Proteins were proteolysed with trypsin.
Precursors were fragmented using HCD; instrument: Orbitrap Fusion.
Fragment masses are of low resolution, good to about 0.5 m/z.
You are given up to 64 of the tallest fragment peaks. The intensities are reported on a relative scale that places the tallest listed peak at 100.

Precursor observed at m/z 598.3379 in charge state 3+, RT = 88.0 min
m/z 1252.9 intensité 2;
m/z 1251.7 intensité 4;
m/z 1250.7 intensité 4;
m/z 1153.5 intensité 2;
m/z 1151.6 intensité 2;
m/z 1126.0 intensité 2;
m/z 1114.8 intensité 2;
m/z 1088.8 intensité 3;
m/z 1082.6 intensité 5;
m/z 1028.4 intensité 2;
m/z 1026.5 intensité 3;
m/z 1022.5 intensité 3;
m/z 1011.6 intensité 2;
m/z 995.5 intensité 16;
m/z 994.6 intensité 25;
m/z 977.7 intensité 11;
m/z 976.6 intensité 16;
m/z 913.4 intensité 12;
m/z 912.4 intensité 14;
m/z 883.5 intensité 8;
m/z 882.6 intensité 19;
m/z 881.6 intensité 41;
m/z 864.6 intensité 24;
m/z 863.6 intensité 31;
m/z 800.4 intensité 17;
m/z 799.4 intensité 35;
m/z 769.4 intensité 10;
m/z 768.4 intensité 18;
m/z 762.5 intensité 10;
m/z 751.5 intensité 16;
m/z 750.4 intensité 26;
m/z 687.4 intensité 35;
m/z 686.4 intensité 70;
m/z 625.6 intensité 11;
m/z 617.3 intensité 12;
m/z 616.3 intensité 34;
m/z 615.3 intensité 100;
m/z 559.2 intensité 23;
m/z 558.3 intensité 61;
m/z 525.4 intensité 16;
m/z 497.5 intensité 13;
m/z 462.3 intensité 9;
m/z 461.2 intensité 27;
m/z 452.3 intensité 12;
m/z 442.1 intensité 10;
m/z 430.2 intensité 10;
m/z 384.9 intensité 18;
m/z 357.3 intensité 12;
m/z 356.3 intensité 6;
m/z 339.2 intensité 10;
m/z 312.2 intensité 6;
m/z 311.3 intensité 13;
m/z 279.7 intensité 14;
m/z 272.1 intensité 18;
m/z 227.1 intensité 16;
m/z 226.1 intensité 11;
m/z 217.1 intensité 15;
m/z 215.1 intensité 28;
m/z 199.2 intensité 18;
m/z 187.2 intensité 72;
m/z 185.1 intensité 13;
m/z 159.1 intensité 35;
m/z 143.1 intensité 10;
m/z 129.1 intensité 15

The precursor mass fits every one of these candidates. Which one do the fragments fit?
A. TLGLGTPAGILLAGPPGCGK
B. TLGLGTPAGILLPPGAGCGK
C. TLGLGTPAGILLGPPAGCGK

Result: A, TLGLGTPAGILLAGPPGCGK. How many b and y ions does each candidate match? 18 for A, 14 for B and 14 for C.

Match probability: 0.99
Interpreted peaks: 461.2 -> y5, 558.3 -> y6 +P, 279.7 -> y6²⁺, 615.3 -> y7 +G, 686.4 -> y8 +A, 799.4 -> y9 +L, 912.4 -> y10 +L, 1082.6 -> y12 +GI, 1153.5 -> y13 +A, 1250.7 -> y14 +P, 215.1 -> b2 +TL, 272.1 -> b3 +G, 442.1 -> b5 +LG, 356.3 -> b8²⁺ +TPA, 768.4 -> b9 +G, 384.9 -> b9²⁺, 881.6 -> b10 +I, 994.6 -> b11 +L, 129.1 -> y1-H2O, 525.4 -> b6-H2O, 750.4 -> b9-H2O, 976.6 -> b11-H2O, 187.2 -> a2, 357.3 -> a4, 462.3 -> y5 13C, 559.2 -> y6 13C, 616.3 -> y7 13C, 687.4 -> y8 13C, 751.5 -> b9-H2O 13C, 769.4 -> b9 13C, 800.4 -> y9 13C, 882.6 -> b10 13C, 977.7 -> b11-H2O 13C, 995.5 -> b11 13C, 1251.7 -> y14 13C